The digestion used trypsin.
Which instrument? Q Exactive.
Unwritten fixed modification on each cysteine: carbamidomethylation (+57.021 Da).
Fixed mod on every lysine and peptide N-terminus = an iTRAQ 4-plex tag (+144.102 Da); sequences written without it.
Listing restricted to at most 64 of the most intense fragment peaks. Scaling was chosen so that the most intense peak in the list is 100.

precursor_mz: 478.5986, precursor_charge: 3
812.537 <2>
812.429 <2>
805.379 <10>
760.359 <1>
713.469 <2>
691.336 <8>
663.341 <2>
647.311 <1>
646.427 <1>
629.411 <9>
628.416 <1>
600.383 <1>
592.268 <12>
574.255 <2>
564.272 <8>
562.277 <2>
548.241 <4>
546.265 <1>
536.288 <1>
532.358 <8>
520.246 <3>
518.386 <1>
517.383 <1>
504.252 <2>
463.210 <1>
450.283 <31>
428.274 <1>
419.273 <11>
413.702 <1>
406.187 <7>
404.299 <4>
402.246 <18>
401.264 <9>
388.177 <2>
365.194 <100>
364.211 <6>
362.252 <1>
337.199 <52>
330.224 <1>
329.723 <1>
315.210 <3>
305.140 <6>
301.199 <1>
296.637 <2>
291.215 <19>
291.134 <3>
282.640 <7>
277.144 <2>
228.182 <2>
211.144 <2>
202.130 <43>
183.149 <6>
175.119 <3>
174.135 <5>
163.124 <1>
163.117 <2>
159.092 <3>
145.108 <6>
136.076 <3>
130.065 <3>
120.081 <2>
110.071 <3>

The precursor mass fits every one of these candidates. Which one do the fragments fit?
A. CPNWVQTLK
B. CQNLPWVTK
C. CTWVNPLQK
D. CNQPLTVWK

C fits best. Per candidate, the matched b and y ions number 3 for A, 2 for B, 10 for C and 2 for D.

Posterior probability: 99%
Peak annotations: 291.215 y1, 402.246 y2-17, 592.268 b3, 419.273 y2, 805.379 b5, 401.264 y2-18, 629.411 y4, 532.358 y3, 564.272 a3, 691.336 b4, 406.187 b2, 145.108 tag ion, 305.140 b1, 159.092 imm. W, 315.210 y4^2, 663.341 a4, 388.177 b2-18, 277.144 a1, 574.255 b3-18